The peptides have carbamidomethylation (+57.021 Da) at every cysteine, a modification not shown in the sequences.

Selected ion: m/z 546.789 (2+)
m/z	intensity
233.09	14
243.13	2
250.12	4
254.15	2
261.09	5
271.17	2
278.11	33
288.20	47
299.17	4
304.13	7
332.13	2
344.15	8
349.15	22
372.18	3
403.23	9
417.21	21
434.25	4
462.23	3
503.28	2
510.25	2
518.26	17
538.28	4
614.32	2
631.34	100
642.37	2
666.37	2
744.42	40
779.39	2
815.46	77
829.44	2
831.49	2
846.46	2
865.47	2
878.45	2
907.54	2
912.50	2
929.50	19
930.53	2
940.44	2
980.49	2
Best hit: YNAILDDLR
Certainty: high
PTMs: none
Elemental formula: C48H77N13O16
Calculated mass: 1091.5611 Da
Explained intensity: 81%
Backbone bonds with an ion: 7 of 8
Order not shown by the fragments: L8-R9
Annotation: 250.12 (a2) | 261.09 (b2-NH3) | 271.17 (y2-NH3) | 278.11 (b2) | 288.20 (y2) | 344.15 (internal LDD) | 349.15 (b3) | 403.23 (y3) | 462.23 (b4) | 518.26 (y4) | 538.28 (precursor-NH3^2) | 614.32 (y5-NH3) | 631.34 (y5) | 744.42 (y6) | 815.46 (y7) | 929.50 (y8)

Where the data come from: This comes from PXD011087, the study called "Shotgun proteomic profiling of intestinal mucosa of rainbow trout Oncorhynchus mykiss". This sample is of Oncorhynchus mykiss origin. The sample: material: posterior intestinal mucosa; treatment: Yersinia ruckeri biotype 2 (A7959-11) bath exposure; time: 3 days post exposure; extract: FASP tryptic digest. Proteins were subjected to digestion with trypsin. MS/MS acquired on TripleTOF 5600.